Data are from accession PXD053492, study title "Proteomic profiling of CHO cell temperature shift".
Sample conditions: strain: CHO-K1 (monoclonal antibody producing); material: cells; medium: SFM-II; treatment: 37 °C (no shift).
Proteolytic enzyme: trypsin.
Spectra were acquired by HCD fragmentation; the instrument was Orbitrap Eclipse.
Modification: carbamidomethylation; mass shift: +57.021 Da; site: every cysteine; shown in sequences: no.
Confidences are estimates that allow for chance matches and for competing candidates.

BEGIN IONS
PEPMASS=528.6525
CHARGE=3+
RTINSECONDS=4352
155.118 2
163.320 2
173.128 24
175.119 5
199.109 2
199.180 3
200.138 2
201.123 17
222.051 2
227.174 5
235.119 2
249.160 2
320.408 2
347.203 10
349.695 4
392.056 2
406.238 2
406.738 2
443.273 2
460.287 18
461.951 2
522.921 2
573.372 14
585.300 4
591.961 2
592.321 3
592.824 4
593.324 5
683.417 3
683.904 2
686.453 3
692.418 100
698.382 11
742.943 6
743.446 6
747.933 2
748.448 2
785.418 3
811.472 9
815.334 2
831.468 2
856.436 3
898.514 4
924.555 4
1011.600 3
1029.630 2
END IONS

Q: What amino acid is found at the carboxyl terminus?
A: R (arginine).

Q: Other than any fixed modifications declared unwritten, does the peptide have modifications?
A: No, nothing to report.

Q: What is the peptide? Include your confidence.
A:
1) VTPTRTEIIILATR | very strong

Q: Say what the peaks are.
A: [(173.128, "a2"), (175.119, "y1"), (199.109, "int(TP)"), (199.180, "int(II-CO)"), (201.123, "b2"), (227.174, "int(II)"), (347.203, "y3"), (460.287, "y4"), (461.951, "y12(3+)"), (573.372, "y5"), (585.300, "int(PTRTE)"), (683.417, "y12-H2O(2+)"), (683.904, "y12-NH3(2+)"), (686.453, "y6"), (692.418, "y12(2+)"), (698.382, "int(PTRTEI)"), (742.943, "y13(2+)"), (743.446, "y13(2+)+i"), (785.418, "b7"), (1029.630, "y9")]